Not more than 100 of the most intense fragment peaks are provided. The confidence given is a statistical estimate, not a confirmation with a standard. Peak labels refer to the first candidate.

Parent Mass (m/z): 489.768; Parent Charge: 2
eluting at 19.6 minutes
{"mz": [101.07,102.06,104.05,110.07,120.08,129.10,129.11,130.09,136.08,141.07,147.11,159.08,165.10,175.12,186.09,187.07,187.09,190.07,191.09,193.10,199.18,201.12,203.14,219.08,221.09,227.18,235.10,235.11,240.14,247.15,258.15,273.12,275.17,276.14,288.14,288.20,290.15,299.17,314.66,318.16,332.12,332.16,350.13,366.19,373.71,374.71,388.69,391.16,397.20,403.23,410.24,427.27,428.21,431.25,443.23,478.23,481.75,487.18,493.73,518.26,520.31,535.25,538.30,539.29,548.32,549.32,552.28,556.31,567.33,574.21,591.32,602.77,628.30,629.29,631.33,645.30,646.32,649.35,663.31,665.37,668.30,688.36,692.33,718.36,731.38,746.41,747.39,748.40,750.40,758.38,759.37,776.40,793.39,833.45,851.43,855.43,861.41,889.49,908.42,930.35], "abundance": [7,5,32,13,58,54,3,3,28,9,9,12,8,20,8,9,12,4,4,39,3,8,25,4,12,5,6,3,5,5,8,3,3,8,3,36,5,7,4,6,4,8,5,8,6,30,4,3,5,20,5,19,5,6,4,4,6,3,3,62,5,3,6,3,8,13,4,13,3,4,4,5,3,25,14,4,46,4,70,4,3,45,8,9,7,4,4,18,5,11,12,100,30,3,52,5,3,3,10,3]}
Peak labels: 101.07 [immonium Q] | 102.06 [immonium E] | 136.08 [immonium Y] | 193.10 [a2] | 203.14 [y2] | 221.09 [b2] | 299.17 [int. GQL] | 332.16 [b6²⁺] | 350.13 [b3] | 427.27 [int. KGQL] | 443.23 [int. EKGQ] | 478.23 [b4] | 535.25 [b5] | 645.30 [b6-H2O] | 663.31 [b6] | 748.40 [a7] | 758.38 [b7-H2O] | 759.37 [b7-NH3] | 776.40 [b7] | 889.49 [b8]
Match: GYEKGQLLA
Probability correct: 99%
Alternatives: none
PTMs: none | Calculated monoisotopic mass: 977.5182 Da | Share of listed intensity explained: 30% | Cleavages seen: 7 of 8 | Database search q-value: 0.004 | Neutral mass: 977.521 Da | Termini: one end was not made by the enzyme | Order taken from the database: G1-Y2

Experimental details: Species sampled: Desulfofundulus sp. TPOSR. Experimental condition: strain: TPOSR (DSM 110707); genome: GCF_011393055.1; material: cells; treatment: lactate (20 mM) as electron donor; time: mid-exponential phase. The proteins had been digested by trypsin. The spectra come from Orbitrap Exploris 480, and fragmentation was by HCD.